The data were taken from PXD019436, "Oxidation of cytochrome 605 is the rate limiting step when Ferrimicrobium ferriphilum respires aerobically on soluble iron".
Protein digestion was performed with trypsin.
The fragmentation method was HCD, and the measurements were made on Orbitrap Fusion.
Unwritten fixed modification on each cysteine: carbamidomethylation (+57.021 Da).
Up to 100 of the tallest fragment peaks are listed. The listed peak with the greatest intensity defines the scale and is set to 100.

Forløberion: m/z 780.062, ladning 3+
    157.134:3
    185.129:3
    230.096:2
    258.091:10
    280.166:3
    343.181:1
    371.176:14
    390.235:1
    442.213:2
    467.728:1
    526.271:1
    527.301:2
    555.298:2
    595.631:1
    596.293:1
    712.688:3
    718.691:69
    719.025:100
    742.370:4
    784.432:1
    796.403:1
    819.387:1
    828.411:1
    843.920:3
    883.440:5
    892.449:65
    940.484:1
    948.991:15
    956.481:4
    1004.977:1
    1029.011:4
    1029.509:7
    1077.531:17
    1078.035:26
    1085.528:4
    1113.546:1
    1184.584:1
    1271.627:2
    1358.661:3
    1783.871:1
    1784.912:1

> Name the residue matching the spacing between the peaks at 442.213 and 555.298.
The interval measures 113.085 and matches leucine or isoleucine (L/I), residue mass 113.084.

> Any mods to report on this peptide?
No modification to report.

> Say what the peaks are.
  157.13 a2
  185.13 b2
  371.18 PCL internal
  390.24 y4
  442.21 b4
  527.30 a5
  555.30 b5
  718.69 y21³⁺
  719.03 y21³⁺ isotope
  742.37 y22³⁺
  784.43 y7
  843.92 y17²⁺
  883.44 y18-H2O²⁺
  892.45 y18²⁺
  940.48 y19-NH3²⁺
  948.99 y19²⁺
  956.48 y9
  1029.01 y20²⁺
  1029.51 y20²⁺ isotope
  1077.53 y21²⁺
  1078.04 y21²⁺ isotope
  1085.53 y10
  1184.58 y11
  1271.63 y12
  1358.66 y13
  1783.87 y18

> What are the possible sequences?
IAPCLPGASLSSVEGDEHKGSVK
Confidence: 99%